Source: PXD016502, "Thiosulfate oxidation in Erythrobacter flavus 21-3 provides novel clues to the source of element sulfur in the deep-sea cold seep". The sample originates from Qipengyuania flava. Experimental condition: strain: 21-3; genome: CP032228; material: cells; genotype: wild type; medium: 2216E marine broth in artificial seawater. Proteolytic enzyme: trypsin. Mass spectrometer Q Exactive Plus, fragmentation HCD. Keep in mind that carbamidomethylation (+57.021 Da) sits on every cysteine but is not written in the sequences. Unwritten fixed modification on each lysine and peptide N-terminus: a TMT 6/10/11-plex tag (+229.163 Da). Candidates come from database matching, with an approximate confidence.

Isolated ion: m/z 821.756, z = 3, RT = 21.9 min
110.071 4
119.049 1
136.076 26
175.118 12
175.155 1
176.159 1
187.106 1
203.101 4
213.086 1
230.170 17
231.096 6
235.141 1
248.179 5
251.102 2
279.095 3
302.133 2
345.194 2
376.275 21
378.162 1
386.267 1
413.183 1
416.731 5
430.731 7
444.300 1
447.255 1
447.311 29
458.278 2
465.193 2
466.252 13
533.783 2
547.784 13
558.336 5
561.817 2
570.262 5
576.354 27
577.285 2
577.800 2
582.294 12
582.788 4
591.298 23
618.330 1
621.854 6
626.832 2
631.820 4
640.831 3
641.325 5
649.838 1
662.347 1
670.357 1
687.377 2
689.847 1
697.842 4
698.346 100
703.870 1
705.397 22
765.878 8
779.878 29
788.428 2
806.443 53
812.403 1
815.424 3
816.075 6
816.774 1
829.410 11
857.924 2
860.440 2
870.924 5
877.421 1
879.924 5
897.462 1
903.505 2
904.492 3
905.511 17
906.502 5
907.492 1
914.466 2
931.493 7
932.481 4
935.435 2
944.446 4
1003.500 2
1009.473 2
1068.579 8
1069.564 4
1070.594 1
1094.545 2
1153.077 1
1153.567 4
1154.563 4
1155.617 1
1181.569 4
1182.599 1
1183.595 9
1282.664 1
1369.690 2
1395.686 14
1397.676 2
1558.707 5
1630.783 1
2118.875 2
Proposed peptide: RGCSGLAYSVDYVTEEAK 0.99
Monoisotopic mass: 2462.2517 Da
Explained intensity: 79%
Cleavages seen: 13 of 17
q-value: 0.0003
From protein: Iron-sulfur cluster assembly accessory protein (D0Y83_03215, A0A5P6N8N5)
Position in protein: 45-62
Taxon: Qipengyuania flava
Peak labels: 376.275 y1 | 447.311 y2 | 576.354 y3 | 705.397 y4 | 806.443 y5 | 905.511 y6 | 1068.579 y7 | 1183.595 y8 | 1282.664 y9 | 1369.690 y10 | 386.267 b1 | 430.731 b6++ | 931.493 b7 | 466.252 b7++ | 1094.545 b8 | 547.784 b8++ | 591.298 b9++ | 640.831 b10++ | 1395.686 b11 | 698.346 b11++ | 779.878 b12++ | 829.410 b13++ | 879.924 b14++ | 944.446 b15++ | 558.336 y3-H2O | 687.377 y4-H2O | 788.428 y5-H2O | 914.466 b7-NH3 | 582.294 b9-H2O++ | 582.788 b9-NH3++ | 631.820 b10-H2O++ | 870.924 b14-H2O++ | 903.505 a7 | 816.075 prec-NH3+++ | 187.106 internal SV | 203.101 internal TE-CO | 213.086 internal TE-H2O | 231.096 internal TE | 251.102 internal YS | 279.095 internal DY | 302.133 internal SVD | 378.162 internal VDY | 465.193 internal YSVD | 136.076 imm Y | 230.170 intact tag